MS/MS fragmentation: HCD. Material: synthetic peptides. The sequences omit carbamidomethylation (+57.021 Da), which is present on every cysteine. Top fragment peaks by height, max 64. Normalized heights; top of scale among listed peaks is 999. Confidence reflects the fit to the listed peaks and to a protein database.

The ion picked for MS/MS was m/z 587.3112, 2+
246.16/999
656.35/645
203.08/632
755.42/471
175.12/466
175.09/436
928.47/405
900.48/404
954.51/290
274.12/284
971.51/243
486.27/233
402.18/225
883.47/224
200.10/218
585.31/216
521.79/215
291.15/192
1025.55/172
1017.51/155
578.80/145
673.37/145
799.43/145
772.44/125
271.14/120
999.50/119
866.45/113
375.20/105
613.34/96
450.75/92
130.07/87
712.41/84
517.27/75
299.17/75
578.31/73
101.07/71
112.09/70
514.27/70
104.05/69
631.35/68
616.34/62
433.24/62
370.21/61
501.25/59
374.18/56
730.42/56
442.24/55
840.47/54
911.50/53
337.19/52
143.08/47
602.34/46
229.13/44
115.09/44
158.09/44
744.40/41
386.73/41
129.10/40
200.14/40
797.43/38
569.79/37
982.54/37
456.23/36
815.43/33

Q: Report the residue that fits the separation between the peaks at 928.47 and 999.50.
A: Between the peaks lies a gap of 71.03, matching alanine (A), for which the residue mass is 71.04.

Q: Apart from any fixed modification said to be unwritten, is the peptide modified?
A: No, there is none to report.

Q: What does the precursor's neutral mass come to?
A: 1172.608 Da; that is (m/z − 1.00728) times 2.

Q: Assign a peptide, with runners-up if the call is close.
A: MAAQVAAREAR
Estimated probability: 99%

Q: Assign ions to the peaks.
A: 101.07 immonium Q; 104.05 immonium M; 112.09 immonium R-NH3; 115.09 internal-AA-CO; 143.08 internal-AA; 158.09 y1-NH3; 175.09 a2; 175.12 y1; 200.10 internal-AQ; 203.08 b2; 229.13 y2-NH3; 246.16 y2; 271.14 internal-AAQ; 274.12 b3; 299.17 internal-AQV; 337.19 y6^2+; 370.21 internal-AAQV; 374.18 a4; 375.20 y3; 386.73 y7^2+; 402.18 b4; 442.24 y8-NH3^2+; 450.75 y8^2+; 456.23 b9-NH3^2+; 486.27 y9^2+; 501.25 b5; 514.27 y4-NH3; 521.79 y10^2+; 578.31 p-H2O^2+; 578.80 p-NH3^2+; 585.31 y5-NH3; 602.34 y5; 656.35 y6-NH3; 673.37 y6; 755.42 y7-NH3; 772.44 y7; 799.43 b8; 883.47 y8-NH3; 900.48 a9; 928.47 b9; 954.51 y9-NH3; 971.51 a10; 999.50 b10; 1025.55 y10-NH3